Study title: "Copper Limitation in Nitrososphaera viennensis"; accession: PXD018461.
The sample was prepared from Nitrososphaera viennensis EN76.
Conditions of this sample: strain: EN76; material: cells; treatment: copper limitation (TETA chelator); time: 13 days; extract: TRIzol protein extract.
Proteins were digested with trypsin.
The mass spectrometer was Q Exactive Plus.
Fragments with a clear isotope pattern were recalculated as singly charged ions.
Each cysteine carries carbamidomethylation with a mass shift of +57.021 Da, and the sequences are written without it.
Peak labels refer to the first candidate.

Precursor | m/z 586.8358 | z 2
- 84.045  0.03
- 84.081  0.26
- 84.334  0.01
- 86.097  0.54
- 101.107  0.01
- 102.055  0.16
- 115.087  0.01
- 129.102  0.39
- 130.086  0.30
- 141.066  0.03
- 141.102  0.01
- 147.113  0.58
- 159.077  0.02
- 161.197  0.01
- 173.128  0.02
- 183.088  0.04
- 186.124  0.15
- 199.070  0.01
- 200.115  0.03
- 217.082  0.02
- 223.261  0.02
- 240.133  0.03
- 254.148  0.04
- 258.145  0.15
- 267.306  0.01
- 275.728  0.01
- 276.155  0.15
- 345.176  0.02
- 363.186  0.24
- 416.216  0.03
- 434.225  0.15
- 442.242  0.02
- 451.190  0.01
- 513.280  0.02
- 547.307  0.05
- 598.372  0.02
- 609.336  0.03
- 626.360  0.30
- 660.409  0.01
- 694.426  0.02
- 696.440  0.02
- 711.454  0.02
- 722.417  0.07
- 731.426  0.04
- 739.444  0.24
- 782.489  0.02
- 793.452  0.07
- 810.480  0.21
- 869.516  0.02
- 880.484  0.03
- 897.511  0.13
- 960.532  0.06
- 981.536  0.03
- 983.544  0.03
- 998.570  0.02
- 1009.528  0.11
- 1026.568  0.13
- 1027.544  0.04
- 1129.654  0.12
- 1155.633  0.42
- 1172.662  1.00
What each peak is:
ion	m/z
y1 +K	147.113
y2 +E	276.155
y3 +S	363.186
y4 +A	434.225
y5 +I	547.307
y7 +AI	731.426
b1 +[+43.0058]-R	200.115
b3 +IE	442.242
b4 +A	513.280
b5 +I	626.360
b6 +I	739.444
b7 +A	810.480
b8 +S	897.511
b9 +E	1026.568
y1-H2O	129.102
y1-NH3	130.086
y2-H2O	258.145
y3-H2O	345.176
y4-H2O	416.216
b5-NH3	609.336
b6-NH3	722.417
b7-NH3	793.452
b8-NH3	880.484
b9-NH3	1009.528
a6	711.454
a7	782.489
a8	869.516
precursor	1172.662
internal-AS-H2O	141.066
internal-AS	159.077
internal-SE-H2O	199.070
internal-SE	217.082
E-H2O immonium	84.045
K-NH3 immonium	84.081
L/I immonium	86.097
K immonium	101.107
E immonium	102.055
Call: [+43.0058]-RIEAIIASEK
P(correct): 75%
Other contenders: n/a
Observed mass: 1171.657 Da